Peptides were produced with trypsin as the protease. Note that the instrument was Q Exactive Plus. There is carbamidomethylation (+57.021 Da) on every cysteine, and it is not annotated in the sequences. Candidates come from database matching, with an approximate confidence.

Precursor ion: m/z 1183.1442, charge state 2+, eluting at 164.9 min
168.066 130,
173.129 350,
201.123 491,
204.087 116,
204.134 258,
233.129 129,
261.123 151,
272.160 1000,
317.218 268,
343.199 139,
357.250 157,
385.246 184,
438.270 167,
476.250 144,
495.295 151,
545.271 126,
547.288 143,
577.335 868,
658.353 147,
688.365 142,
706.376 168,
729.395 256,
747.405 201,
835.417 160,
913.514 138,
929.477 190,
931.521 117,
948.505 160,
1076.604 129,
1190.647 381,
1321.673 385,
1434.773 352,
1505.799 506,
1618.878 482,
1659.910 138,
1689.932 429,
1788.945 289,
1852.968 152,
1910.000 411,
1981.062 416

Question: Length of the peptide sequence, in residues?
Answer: Its length is 22 residues.

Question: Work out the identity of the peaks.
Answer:
- 173.129: a2
- 201.123: b2
- 204.134: y2
- 233.129: internal PY-CO
- 261.123: internal PY
- 272.160: b3
- 317.218: y3
- 357.250: a4
- 385.246: b4
- 438.270: b5-H2O
- 495.295: b6-H2O
- 577.335: y5
- 658.353: b7-H2O
- 688.365: y6-H2O
- 706.376: y6
- 729.395: b8-H2O
- 747.405: b8
- 835.417: y7
- 913.514: b10-H2O
- 931.521: b10
- 948.505: y8
- 1076.604: y9
- 1190.647: y10
- 1321.673: y11
- 1434.773: y12
- 1505.799: y13
- 1618.878: y14
- 1659.910: b16
- 1689.932: y15
- 1788.945: b17
- 1852.968: y16
- 1910.000: y17
- 1981.062: y18

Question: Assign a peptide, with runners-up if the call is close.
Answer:
* TVAIAGYALALMNKLEEPYLGK (very strong)

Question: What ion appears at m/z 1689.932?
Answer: m/z: 1689.932 | Ion: y15 | Description: the last 15 residues (ALALMNKLEEPYLGK), charge 1+

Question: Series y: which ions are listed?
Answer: y2, y3, y5, y6, y7, y8, y9, y10, y11, y12, y13, y14, y15, y16, y17 and y18.

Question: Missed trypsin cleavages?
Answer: The enzyme failed to cut after K14, giving a count of 1.